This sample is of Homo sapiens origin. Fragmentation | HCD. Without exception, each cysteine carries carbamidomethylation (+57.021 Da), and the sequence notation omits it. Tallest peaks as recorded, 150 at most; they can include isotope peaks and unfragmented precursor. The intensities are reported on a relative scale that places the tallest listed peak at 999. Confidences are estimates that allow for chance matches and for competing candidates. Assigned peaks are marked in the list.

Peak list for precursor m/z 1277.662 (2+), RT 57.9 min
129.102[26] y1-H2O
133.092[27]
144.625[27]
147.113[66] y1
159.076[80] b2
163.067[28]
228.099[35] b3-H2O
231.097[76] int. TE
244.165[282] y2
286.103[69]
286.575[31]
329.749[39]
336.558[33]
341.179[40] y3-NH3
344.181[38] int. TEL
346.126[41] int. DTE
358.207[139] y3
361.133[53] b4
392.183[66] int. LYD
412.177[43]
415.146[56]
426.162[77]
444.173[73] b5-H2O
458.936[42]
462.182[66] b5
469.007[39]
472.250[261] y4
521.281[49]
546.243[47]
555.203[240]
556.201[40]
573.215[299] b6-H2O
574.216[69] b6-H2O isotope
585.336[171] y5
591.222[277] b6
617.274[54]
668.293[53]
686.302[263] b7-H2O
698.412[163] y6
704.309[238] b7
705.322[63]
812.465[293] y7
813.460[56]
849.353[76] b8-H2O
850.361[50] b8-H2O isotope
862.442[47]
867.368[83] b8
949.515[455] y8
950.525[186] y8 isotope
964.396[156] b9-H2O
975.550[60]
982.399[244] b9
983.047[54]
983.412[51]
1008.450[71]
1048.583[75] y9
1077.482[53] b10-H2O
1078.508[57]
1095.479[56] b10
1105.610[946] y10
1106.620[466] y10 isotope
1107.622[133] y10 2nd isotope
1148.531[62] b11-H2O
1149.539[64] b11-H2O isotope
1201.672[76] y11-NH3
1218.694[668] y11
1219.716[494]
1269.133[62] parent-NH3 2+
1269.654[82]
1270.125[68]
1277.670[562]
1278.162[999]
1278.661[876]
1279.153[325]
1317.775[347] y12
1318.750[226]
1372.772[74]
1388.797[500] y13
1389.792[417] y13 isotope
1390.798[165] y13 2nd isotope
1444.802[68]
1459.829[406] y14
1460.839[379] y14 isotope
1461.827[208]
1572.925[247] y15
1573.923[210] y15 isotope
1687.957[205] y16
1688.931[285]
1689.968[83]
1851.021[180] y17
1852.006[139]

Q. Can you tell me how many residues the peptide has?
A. The peptide is 24 residues long.

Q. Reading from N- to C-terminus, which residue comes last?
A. K (lysine).

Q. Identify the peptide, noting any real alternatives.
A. SASDTELYDLAAVLGVHNLLNNPK 99%

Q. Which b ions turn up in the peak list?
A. b2, b4, b5, b6, b7, b8, b9 and b10.